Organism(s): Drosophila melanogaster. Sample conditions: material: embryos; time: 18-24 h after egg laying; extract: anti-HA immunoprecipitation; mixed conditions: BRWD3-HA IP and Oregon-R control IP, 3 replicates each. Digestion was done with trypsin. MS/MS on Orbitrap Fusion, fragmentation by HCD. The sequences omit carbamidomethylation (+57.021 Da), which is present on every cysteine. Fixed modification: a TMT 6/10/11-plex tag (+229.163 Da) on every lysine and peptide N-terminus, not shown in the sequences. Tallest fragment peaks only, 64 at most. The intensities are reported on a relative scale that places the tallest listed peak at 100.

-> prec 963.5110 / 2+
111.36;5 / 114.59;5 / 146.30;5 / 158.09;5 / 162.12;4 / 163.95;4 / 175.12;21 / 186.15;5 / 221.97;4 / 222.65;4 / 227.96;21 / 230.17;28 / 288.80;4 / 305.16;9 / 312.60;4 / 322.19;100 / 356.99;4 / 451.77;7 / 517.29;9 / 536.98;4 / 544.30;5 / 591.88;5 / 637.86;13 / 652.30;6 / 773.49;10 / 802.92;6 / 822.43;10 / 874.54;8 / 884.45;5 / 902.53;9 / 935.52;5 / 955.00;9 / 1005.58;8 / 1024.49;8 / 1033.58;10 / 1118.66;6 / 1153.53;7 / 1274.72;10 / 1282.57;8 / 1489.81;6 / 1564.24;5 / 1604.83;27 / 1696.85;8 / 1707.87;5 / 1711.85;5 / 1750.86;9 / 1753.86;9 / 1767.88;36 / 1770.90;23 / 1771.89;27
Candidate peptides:
- GKEEMLQSQDFR [0.99]
Modified residues: only the fixed ones
Molecular formula: C77[13C]8H138N20[15N]2O26S
Calculated monoisotopic mass: 1925.0082 Da
Precursor error: -0.4 ppm
From protein: Alpha-actinin, sarcomeric (Actn, P18091)
Protein positions: 444-455
Peak labels: 158.09 [y1-NH3] | 175.12 [y1] | 230.17 [tag ion] | 305.16 [y2-NH3] | 322.19 [y2] | 637.86 [b7++] | 652.30 [y5] | 773.49 [b3] | 802.92 [b10++] | 874.54 [a4] | 902.53 [b4] | 955.00 [precursor-NH3++] | 1005.58 [a5] | 1024.49 [y8] | 1033.58 [b5] | 1153.53 [y9] | 1274.72 [b7] | 1282.57 [y10] | 1489.81 [b9] | 1604.83 [b10]